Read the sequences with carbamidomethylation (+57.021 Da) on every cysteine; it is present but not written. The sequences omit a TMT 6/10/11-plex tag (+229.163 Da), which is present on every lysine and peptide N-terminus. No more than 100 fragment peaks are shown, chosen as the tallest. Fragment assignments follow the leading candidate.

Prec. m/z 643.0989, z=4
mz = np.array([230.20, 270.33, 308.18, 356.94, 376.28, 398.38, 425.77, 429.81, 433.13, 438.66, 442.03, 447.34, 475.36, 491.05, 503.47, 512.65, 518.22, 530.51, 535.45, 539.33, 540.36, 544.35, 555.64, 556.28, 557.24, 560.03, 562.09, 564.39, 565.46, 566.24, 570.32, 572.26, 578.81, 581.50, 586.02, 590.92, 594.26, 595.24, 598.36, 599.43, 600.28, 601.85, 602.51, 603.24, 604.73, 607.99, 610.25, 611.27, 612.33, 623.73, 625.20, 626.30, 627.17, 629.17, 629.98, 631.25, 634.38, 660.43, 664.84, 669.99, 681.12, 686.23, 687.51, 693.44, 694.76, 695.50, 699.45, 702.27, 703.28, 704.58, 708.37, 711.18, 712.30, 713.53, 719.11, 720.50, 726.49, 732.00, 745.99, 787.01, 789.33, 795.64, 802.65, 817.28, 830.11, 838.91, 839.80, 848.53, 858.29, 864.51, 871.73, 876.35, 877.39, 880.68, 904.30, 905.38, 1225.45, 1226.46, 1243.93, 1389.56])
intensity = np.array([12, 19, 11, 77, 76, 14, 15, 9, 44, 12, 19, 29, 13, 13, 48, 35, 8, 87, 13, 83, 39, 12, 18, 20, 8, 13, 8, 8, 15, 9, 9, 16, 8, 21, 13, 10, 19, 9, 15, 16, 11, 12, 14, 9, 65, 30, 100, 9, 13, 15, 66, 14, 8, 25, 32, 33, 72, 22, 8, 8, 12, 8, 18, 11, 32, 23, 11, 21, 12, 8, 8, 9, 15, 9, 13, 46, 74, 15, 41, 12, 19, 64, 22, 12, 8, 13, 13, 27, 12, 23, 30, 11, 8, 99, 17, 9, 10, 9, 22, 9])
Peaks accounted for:
y5++ 356.94
y1+ 376.28
b6++ 425.77
y2+ 447.34
y3+ 518.22
y4-NH3+ 598.36
y5+ 712.30
b12++ 745.99
b13++ 795.64
b14++ 838.91
b15-H3PO4++ 880.68
Top hit: LGLHVTPSNVDQVST(+79.97)PPAAK [probable]; alternatively LGLHVTPSNVDQVS(+79.97)TPPAAK [outside chance]
Positional isomers that this scan does not fully resolve.
PTMs: phosphorylation on T15
Molecular formula: C105[13C]8H188N27[15N]2O36P
Precursor mass error: -2.1 ppm
Intensity explained: 19%
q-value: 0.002
Protein: Bromodomain adjacent to zinc finger domain protein 1A (BAZ1A, Q9NRL2)
Protein positions: 1533-1552
Taxon: Homo sapiens
Precursor neutral mass: 2568.366 Da

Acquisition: The analysed material came from Homo sapiens. The study examines how short (3 h) amino acid withdrawal remodels the phosphoproteome of cytosolic and nuclear fractions of HEK293T cells. Fractionated samples from fed and starved cells were combined by TMT labelling, enriched for phosphopeptides and split into high-pH fractions. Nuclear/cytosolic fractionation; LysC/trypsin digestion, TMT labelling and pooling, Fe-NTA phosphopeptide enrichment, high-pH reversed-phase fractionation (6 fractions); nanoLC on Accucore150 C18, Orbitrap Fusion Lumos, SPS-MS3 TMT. Experimental condition: strain: HEK293T; material: cells; extract: phosphopeptide enrichment (Fe-NTA); fraction: 6. Cleaved with trypsin. Spectra were recorded on Orbitrap Fusion Lumos using CID fragmentation. Fragment m/z values are accurate only to about 0.5.